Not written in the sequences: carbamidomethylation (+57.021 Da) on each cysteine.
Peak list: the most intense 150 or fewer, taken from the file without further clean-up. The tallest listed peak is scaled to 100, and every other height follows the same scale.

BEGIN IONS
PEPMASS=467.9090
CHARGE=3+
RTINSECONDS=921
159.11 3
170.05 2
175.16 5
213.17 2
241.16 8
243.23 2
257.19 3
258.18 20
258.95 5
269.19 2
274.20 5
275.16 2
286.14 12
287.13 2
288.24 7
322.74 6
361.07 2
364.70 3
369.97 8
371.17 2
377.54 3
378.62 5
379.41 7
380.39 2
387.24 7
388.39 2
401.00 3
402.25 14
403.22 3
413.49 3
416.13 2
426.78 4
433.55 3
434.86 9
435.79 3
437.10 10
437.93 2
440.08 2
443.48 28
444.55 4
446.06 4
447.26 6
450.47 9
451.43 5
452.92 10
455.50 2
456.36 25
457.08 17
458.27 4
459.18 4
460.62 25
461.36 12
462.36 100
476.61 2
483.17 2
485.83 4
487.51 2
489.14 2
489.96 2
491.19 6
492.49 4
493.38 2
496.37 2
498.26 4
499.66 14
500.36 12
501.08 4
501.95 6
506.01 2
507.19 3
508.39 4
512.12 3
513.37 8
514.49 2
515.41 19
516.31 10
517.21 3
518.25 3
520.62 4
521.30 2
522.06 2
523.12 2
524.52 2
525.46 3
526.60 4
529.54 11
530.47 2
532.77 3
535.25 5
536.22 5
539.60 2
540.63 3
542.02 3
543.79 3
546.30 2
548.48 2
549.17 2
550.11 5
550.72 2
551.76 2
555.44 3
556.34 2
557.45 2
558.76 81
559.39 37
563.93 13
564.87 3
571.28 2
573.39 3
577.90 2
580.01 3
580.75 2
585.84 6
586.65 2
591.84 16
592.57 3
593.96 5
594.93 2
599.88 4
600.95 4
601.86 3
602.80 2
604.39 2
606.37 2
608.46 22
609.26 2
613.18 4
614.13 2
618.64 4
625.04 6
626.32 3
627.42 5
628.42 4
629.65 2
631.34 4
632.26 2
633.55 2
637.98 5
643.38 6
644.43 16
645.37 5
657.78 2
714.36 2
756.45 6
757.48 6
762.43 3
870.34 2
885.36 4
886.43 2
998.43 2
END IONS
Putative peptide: WVNENKDEVLR, probability 0.99
Formula: C61H96N18O20 | Precursor mass error: +0.2 ppm | Intensity explained: 22% | Residues the ladder does not order: N3-E4, N5-K6
Matched peaks:
175.16 → y1
288.24 → y2
387.24 → y3
631.34 → y5
437.10 → y7^2
558.76 → y9^2
608.46 → y10^2
286.14 → b2
443.48 → b7^2
434.86 → b7-18^2
258.18 → a2
388.39 → y3 M+1
632.26 → y5 M+1

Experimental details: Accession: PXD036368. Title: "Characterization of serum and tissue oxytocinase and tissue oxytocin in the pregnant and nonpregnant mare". Source organism: Equus caballus. Proteins were digested with trypsin. Recorded on Orbitrap Fusion. Fragment m/z values are accurate only to about 0.5.